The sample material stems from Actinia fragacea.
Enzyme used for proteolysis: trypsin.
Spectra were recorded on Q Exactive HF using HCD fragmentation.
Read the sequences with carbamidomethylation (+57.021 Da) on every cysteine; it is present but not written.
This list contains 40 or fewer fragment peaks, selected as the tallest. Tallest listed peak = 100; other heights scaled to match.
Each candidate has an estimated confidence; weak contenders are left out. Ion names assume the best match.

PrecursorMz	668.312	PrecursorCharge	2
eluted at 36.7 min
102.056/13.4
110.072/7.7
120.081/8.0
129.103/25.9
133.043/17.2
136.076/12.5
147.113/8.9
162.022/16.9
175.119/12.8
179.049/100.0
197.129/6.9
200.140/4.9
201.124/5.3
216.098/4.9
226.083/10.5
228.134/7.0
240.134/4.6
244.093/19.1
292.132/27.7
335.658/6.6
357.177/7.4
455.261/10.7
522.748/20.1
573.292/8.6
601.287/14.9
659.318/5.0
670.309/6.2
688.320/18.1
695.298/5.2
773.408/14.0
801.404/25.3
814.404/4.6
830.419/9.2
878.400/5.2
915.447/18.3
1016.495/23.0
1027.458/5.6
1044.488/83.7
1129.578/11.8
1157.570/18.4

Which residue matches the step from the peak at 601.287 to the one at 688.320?
Gap of 87.033 observed, consistent with residue mass 87.032 for serine (S).

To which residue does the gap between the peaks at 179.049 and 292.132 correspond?
Observed difference: 113.083. Matching residue: leucine or isoleucine (L/I). Residue mass: 113.084.

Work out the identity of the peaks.
- 179.049: y1 +C
- 292.132: y2 +I
- 601.287: b5
- 688.320: b6 +S
- 801.404: b7 +I
- 915.447: b8 +N
- 1044.488: b9 +E
- 522.748: b9++
- 1157.570: b10 +I
- 670.309: b6-H2O
- 335.658: b6-H2O++
- 1027.458: b9-NH3
- 573.292: a5
- 773.408: a7
- 1016.495: a9
- 1129.578: a10
- 200.140: internal-NI-CO
- 201.124: internal-IS
- 216.098: internal-NE-CO
- 226.083: internal-NE-H2O
- 228.134: internal-NI
- 244.093: internal-NE
- 357.177: internal-INE
- 102.056: immonium E
- 133.043: immonium C(cam)

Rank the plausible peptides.
#1 RGCNISINEIC, probability 0.99

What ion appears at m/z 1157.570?
You are looking at b10 at m/z 1157.570, which corresponds to the first 10 residues (RGCNISINEI), charge 1+.

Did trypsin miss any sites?
The sequence shows 1: after R1.